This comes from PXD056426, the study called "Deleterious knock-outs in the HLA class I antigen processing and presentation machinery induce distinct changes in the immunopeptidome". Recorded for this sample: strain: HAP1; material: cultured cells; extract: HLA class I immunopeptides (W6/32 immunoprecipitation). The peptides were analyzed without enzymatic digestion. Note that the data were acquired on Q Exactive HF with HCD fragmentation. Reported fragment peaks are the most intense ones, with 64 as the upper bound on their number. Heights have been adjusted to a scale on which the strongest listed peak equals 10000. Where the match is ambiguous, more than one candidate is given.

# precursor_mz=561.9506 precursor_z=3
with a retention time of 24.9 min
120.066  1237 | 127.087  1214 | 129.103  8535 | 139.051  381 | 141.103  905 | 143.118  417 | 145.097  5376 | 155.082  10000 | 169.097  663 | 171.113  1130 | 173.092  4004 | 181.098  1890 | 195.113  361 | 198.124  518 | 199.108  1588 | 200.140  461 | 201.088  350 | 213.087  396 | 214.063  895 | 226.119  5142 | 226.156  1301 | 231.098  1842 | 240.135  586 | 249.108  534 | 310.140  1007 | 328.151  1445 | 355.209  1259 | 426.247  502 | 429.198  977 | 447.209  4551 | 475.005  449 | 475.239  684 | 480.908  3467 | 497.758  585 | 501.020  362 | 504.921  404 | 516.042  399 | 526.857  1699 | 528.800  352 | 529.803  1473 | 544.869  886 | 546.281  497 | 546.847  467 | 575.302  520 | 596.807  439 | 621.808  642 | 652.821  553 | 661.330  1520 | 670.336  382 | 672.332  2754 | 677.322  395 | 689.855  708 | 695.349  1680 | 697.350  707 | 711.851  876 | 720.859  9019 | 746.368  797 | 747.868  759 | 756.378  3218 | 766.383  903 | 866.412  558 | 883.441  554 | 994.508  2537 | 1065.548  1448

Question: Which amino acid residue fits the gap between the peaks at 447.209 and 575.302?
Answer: The spacing comes out at 128.093. That corresponds to lysine (K), residue mass 128.095.

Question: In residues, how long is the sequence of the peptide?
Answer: Number of residues: 16.

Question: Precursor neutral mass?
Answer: 1682.830 Da, where the mass equals 3 times (m/z − 1.00728).

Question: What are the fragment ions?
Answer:
120.07 y_1+
249.11 y_2+
447.21 y_4+
575.30 y_5+
746.37 y_7+
621.81 y_11++
672.33 y_12++
720.86 y_13++
480.91 y_13+++
756.38 y_14++
173.09 b_2+
231.10 y_2-H2O+
429.20 y_4-H2O+
711.85 y_13-H2O++
747.87 y_14-NH3++
155.08 b_2-H2O+
226.12 b_3-H2O+
145.10 a_2+
141.10 AP-CO internal
169.10 AP internal
171.11 PT-CO internal
181.10 PT-H2O internal
199.11 PT internal
226.16 KP internal
310.14 PTE-H2O internal
328.15 PTE internal
355.21 PTR internal
426.25 APTR internal
695.35 PTRPQD internal

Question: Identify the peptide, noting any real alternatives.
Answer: ATAPTRPQDGNKPTET (confidence 0.99)